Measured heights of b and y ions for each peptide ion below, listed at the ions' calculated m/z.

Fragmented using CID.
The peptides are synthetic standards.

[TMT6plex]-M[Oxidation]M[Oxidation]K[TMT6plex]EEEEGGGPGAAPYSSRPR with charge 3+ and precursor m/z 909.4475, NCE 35
Masse 665.337 Int. 999 <y14²⁺>
Masse 729.858 Int. 500 <y15²⁺>
Masse 794.379 Int. 250 <y16²⁺>
Masse 858.900 Int. 500 <y17²⁺>
Masse 862.453 Int. 250 <y7>

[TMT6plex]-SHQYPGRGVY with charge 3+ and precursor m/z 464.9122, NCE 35
Masse 182.081 Int. 60 <y1>
Masse 227.634 Int. 50 <b2²⁺>
Masse 291.664 Int. 949 <b3²⁺>
Masse 317.202 Int. 20 <b1>
Masse 324.677 Int. 240 <y6²⁺>
Masse 338.171 Int. 10 <y3>
Masse 373.195 Int. 709 <b4²⁺>
Masse 406.208 Int. 60 <y7²⁺>
Masse 421.722 Int. 20 <b5²⁺>
Masse 450.232 Int. 120 <b6²⁺>
Masse 454.261 Int. 360 <b2>
Masse 528.283 Int. 10 <b7²⁺>
Masse 551.294 Int. 40 <y5>
Masse 556.794 Int. 30 <b8²⁺>
Masse 582.320 Int. 150 <b3>
Masse 606.328 Int. 190 <b9²⁺>
Masse 648.346 Int. 999 <y6>
Masse 745.383 Int. 80 <b4>
Masse 811.410 Int. 100 <y7>

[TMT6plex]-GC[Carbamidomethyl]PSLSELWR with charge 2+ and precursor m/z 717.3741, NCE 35
Masse 287.192 Int. 143 <b1>
Masse 447.222 Int. 500 <b2>
Masse 474.282 Int. 571 <y3>
Masse 544.275 Int. 143 <b3>
Masse 603.325 Int. 214 <y4>
Masse 631.307 Int. 214 <b4>
Masse 690.357 Int. 357 <y5>
Masse 744.391 Int. 428 <b5>
Masse 803.441 Int. 143 <y6>
Masse 831.423 Int. 214 <b6>
Masse 890.473 Int. 71 <y7>
Masse 960.466 Int. 999 <b7>
Masse 987.526 Int. 999 <y8>
Masse 1073.550 Int. 714 <b8>
Masse 1147.556 Int. 143 <y9>
Masse 1259.629 Int. 285 <b9>